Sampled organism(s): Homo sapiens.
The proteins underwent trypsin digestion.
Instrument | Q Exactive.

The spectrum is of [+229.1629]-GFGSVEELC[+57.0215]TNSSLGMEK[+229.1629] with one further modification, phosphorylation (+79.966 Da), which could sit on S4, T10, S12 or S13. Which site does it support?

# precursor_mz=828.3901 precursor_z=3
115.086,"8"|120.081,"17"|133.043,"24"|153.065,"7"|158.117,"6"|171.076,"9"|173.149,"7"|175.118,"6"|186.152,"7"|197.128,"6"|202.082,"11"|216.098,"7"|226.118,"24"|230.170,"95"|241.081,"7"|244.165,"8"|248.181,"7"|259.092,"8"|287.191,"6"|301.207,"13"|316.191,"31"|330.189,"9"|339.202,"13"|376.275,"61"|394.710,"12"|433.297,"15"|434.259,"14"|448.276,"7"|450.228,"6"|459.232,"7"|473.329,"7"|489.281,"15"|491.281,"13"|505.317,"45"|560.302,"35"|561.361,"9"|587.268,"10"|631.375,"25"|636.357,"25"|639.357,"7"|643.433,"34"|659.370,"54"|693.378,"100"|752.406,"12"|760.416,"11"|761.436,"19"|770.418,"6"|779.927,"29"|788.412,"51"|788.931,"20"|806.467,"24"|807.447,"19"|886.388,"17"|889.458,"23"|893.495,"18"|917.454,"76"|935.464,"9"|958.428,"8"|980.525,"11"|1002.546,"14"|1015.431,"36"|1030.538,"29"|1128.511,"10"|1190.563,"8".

Checked against b6 at 886.388, b7 at 1015.431 and b8 at 1128.511: S4 fits, no fit for T10. Take b6 at 886.388, y7 at 980.525 and b7 at 1015.431: this evidence fits S4 and not S12. S4 accounts for b6 at 886.388, y6 at 893.495 and b7 at 1015.431, which S13 cannot do. The modification is on S4: [+229.1629]-GFGS[+79.9663]VEELC[+57.0215]TNSSLGMEK[+229.1629].

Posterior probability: 99%
Assignments: 376.275 = y1 | 505.317 = y2 | 636.357 = y3 | 693.378 = y4 | 806.467 = y5 | 893.495 = y6 | 980.525 = y7 | 287.191 = b1 | 434.259 = b2 | 491.281 = b3 | 886.388 = b6 | 1015.431 = b7 | 1128.511 = b8 | 560.302 = b4-H3PO4 | 659.370 = b5-H3PO4 | 788.412 = b6-H3PO4 | 917.454 = b7-H3PO4 | 1030.538 = b8-H3PO4 | 1190.563 = b9-H3PO4 | 202.082 = internal NS | 216.098 = internal TN | 241.081 = internal EE-H2O | 259.092 = internal EE | 120.081 = Imm-F | 133.043 = Imm-C(cam) | 230.170 = tag ion